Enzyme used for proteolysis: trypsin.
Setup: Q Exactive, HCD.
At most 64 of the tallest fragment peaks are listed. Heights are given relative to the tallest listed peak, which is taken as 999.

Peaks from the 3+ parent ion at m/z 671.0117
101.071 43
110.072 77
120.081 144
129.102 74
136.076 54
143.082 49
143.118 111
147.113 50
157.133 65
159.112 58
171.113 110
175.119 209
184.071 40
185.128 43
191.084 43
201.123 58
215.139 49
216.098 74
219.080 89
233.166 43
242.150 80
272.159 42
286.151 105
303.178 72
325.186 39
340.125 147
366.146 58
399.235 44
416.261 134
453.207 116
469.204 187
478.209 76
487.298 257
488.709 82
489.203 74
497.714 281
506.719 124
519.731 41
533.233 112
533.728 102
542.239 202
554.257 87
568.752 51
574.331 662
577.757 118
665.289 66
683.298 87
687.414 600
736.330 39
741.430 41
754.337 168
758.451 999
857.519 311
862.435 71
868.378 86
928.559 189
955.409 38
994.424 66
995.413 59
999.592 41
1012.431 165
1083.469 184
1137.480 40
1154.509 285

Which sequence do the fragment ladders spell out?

A precursor at m/z 671.0117 with charge 3+ means a neutral mass of 2010.013 Da.

y-ion series, C-terminus onward, starting at 19.018 (water plus a proton):
y1 175.119: +156.101 = R
y2 303.178: +128.059 = Q
y3 416.261: +113.083 = L/I
y4 487.298: +71.037 = A
y5 574.331: +87.033 = S
y6 687.414: +113.083 = L/I
y7 758.451: +71.037 = A
y8 857.519: +99.068 = V
y9 928.559: +71.040 = A
y10 999.592: +71.033 = A
Mass difference, last y ion to MH+: 1011.43 = residues left unassigned

b series read N-terminus first; origin at a proton (1.007):
b? 340.125: +339.118 = residues left unassigned
b? 453.207: +113.082 = L/I
b? 554.257: +101.050 = T
b? 683.298: +129.041 = E
b? 754.337: +71.039 = A
b? 868.378: +114.041 = N
b? 955.409: +87.031 = S
b? 1012.431: +57.022 = G
b? 1083.469: +71.038 = A
b? 1154.509: +71.040 = A

Together the steps give <gap 339.118>LTEANSGAAVALSALQR, with each open stretch written as its mass. Leu and Ile weigh the same, so both are written L.

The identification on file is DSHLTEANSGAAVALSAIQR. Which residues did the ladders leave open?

- DSH: calculated 339.118, observed 339.118
Calculated mass 2010.013 Da; observed 2010.013 Da.

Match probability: 0.99
Fragment assignments: 101.07 -> immonium Q | 110.07 -> immonium H | 143.08 -> internal AA | 143.12 -> internal AV-28 | 157.13 -> internal AL-28 | 171.11 -> internal AV | 175.12 -> y1 | 185.13 -> internal AL | 201.12 -> internal LS | 215.14 -> internal LT | 216.10 -> internal SGA | 242.15 -> internal IQ | 272.16 -> internal ALS | 286.15 -> y2-17 | 303.18 -> y2 | 340.13 -> b3 | 399.24 -> y3-17 | 416.26 -> y3 | 453.21 -> b4 | 469.20 -> b9-18^2 | 478.21 -> b9^2 | 487.30 -> y4 | 497.71 -> b10-18^2 | 506.72 -> b10^2 | 533.23 -> b11-18^2 | 533.73 -> b11-17^2 | 542.24 -> b11^2 | 554.26 -> b5 | 568.75 -> b12-18^2 | 574.33 -> y5 | 577.76 -> b12^2 | 665.29 -> b6-18 | 683.30 -> b6 | 687.41 -> y6 | 736.33 -> b7-18 | 741.43 -> y7-17 | 754.34 -> b7 | 758.45 -> y7 | 857.52 -> y8 | 868.38 -> b8 | 928.56 -> y9 | 955.41 -> b9 | 994.42 -> b10-18 | 995.41 -> b10-17 | 999.59 -> y10 | 1012.43 -> b10 | 1083.47 -> b11 | 1137.48 -> b12-17 | 1154.51 -> b12